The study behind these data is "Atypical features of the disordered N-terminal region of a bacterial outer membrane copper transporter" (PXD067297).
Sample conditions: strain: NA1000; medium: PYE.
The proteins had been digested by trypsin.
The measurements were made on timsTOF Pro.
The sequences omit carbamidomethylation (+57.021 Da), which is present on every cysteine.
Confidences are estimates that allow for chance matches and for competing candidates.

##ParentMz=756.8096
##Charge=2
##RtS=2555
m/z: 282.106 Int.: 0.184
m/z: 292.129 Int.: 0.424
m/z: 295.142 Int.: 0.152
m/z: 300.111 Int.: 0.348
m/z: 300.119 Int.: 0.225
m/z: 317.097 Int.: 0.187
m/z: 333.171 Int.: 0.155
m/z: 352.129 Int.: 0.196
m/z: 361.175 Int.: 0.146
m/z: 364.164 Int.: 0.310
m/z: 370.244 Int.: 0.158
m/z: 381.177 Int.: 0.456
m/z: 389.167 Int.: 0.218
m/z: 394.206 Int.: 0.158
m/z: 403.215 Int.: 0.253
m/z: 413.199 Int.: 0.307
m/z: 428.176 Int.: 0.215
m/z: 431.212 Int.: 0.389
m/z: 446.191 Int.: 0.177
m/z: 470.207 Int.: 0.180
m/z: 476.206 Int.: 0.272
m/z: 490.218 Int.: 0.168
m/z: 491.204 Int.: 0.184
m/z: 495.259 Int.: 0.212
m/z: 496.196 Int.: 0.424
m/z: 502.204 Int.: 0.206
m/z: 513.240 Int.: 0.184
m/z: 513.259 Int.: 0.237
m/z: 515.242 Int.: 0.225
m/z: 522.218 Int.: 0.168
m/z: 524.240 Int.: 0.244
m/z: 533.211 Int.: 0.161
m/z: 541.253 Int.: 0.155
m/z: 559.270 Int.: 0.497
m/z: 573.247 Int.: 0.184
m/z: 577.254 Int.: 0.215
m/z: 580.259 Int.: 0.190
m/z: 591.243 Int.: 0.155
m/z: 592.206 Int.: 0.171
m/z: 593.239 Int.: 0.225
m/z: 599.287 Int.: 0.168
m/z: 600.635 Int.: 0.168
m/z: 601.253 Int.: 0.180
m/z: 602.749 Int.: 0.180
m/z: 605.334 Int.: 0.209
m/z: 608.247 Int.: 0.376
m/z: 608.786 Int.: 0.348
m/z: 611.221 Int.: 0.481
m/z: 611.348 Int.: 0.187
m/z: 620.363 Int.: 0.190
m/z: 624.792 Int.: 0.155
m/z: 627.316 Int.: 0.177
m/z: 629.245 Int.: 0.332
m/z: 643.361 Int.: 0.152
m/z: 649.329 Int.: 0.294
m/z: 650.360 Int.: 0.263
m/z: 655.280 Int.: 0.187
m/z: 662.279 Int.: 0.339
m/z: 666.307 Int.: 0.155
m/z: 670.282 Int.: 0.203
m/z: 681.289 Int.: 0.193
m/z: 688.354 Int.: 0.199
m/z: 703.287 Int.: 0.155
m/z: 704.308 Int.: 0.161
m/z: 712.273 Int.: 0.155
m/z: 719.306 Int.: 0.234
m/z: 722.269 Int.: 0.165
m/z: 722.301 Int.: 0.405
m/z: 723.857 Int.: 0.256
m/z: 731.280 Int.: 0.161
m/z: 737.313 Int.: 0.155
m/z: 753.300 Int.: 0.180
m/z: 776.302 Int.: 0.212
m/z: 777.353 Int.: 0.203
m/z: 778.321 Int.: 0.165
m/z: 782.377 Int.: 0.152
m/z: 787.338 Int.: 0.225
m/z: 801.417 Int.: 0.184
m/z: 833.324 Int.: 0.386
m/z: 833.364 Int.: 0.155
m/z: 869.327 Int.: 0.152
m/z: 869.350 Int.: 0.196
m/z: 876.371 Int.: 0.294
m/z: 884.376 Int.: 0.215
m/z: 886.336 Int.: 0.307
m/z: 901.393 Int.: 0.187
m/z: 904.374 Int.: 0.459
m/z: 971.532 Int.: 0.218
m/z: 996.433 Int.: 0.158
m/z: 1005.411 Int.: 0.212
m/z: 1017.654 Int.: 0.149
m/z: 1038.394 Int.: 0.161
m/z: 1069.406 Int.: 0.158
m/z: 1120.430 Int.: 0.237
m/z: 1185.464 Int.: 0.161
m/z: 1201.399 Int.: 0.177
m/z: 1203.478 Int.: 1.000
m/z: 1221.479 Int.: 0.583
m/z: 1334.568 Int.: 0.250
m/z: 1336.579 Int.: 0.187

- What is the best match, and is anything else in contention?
  FFSCSFGATDTIC
How sure: 99%

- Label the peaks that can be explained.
  y2+: 292.129
y7+: 737.313
y8+: 884.376
b2+: 295.142
b5+: 629.245
b6+: 776.302
b7+: 833.324
b8+: 904.374
b9+: 1005.411
b10+: 1120.430
b11+: 1221.479
b12+: 1334.568
y5-H2O+: 591.243
y6-H2O+: 662.279
y7-H2O+: 719.306
b3-H2O+: 364.164
b5-H2O+: 611.221
b8-H2O+: 886.336
b11-H2O+: 1203.478
a8+: 876.371
int. ATDT: 389.167
int. TDTI: 431.212

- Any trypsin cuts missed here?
  Missed cleavages: none.